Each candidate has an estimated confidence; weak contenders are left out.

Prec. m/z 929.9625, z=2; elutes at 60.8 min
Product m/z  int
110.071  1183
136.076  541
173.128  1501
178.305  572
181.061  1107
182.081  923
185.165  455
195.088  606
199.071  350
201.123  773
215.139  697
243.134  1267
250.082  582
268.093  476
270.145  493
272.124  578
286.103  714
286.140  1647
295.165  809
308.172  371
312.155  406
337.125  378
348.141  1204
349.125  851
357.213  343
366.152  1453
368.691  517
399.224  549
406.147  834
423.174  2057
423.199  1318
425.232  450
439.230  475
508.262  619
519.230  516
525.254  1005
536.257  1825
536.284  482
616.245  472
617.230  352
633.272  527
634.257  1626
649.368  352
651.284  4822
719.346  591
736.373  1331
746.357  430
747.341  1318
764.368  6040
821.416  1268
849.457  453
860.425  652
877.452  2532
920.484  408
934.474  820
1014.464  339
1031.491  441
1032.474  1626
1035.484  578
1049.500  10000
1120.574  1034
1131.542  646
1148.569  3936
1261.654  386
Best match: NNHGIDILGDVIESSLY (confidence 0.99)
Modifications: none
Chemical formula: C81H127N21O29
Monoisotopic mass: 1857.9109 Da
Share of listed intensity explained: 84%
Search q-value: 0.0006
From protein: Tyrosinase copper-binding domain-containing protein (O3P69_015327, A0AAW0T520)
Cleavage: one end was not made by the enzyme
Order not shown by the fragments: N1-H3, E13-S15
Annotated peaks:
110.071 → immonium H
136.076 → immonium Y
173.128 → int. SL-CO
182.081 → y1
195.088 → int. HG
201.123 → int. SL
215.139 → int. IE-CO
243.134 → int. IE
272.124 → int. GDV
286.140 → int. GID
295.165 → y2
308.172 → int. HGI
348.141 → b3-H2O
349.125 → b3-NH3
366.152 → b3
399.224 → int. GIDI
406.147 → b4-NH3
423.174 → b4
423.199 → int. HGID
439.230 → b8++
508.262 → a5
519.230 → b5-NH3
525.254 → b10++
536.257 → b5
633.272 → b6-H2O
634.257 → b6-NH3
651.284 → b6
736.373 → a7
746.357 → b7-H2O
747.341 → b7-NH3
764.368 → b7
849.457 → a8
860.425 → b8-NH3
877.452 → b8
934.474 → b9
1031.491 → b10-H2O
1032.474 → b10-NH3
1049.500 → b10
1120.574 → a11
1131.542 → b11-NH3
1148.569 → b11
1261.654 → b12

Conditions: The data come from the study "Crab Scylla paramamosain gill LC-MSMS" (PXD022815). The analysed material came from Scylla paramamosain. The proteins were cleaved with trypsin. Mass spectrometer: Orbitrap Fusion Lumos. Fragmentation method: HCD.